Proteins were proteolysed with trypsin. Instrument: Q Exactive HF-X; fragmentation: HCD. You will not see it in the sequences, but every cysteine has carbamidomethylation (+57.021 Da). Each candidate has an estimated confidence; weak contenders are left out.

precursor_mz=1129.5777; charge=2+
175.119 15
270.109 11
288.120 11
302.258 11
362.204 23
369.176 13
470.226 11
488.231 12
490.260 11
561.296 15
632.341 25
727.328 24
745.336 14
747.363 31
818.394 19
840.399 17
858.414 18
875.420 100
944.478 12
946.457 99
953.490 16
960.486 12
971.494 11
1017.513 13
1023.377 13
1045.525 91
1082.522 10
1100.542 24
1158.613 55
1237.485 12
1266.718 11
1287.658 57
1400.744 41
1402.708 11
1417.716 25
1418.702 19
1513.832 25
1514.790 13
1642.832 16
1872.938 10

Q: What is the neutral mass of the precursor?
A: Result 2257.141 Da; calc: (m/z − 1.00728) × 2.

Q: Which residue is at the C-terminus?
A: Lysine (K).

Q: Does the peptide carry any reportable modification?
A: Yes, the peptide has deamidation on Q1.

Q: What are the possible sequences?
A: Q[Deamidated]ASVTQELLEIVAGADAAQSGAK (prob. 98%)

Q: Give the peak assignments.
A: 362.20 [y4], 490.26 [y5], 561.30 [y6], 632.34 [y7], 747.36 [y8], 818.39 [y9], 875.42 [y10], 946.46 [y11], 1045.53 [y12], 1158.61 [y13], 1287.66 [y14], 1400.74 [y15], 1513.83 [y16], 1642.83 [y17], 288.12 [b3], 488.23 [b5], 745.34 [b7], 858.41 [b8], 971.49 [b9], 1100.54 [b10], 270.11 [b3-18], 369.18 [b4-18], 470.23 [b5-18], 727.33 [b7-18], 840.40 [b8-18], 953.49 [b9-18], 1082.52 [b10-18]